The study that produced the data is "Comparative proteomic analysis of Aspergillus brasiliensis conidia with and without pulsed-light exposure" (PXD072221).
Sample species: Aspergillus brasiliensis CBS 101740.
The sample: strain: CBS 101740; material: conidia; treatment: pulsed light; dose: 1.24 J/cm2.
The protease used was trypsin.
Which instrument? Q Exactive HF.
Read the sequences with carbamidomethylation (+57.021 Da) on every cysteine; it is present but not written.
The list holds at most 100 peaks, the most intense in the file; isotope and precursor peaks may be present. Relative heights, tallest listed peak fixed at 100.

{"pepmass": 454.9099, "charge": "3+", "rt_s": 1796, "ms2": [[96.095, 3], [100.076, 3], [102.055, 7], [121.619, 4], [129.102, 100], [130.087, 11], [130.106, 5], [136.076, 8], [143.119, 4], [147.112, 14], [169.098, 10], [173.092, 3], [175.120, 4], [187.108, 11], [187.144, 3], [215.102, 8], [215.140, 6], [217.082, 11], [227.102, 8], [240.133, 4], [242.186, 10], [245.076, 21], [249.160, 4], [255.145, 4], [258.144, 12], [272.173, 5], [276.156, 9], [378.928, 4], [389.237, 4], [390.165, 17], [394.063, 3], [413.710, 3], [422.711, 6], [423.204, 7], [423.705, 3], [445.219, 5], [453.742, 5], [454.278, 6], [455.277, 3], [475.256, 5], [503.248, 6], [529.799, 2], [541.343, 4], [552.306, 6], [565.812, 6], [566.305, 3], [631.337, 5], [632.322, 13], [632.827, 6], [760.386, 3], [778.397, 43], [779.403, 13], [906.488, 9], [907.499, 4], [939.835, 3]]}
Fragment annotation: 147.112 y1, 276.156 y2, 389.237 y3, 552.306 y4, 778.397 y6, 906.488 y7, 632.322 y10++, 215.102 b2, 129.102 y1-H2O, 130.087 y1-NH3, 258.144 y2-H2O, 760.386 y6-H2O, 565.812 y9-H2O++, 566.305 y9-NH3++, 187.108 a2, 390.165 int PEY, 503.248 int PEYI, 102.055 E immonium, 136.076 Y immonium, 130.106 y1-H2O isotope, 632.827 y10++ isotope, 779.403 y6 isotope, 907.499 y7 isotope
Best candidate: VDELKPEYIEK
P(correct): 99%
Other contenders: none close
Chemical formula: C62H99N13O21
Precursor mass error: +0.0 ppm
Bond coverage: 8 of 10
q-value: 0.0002
Protein's organism: Aspergillus brasiliensis
Precursor neutral mass: 1361.708 Da
Order not fixed by the main ion series: E3-L4, P6-E7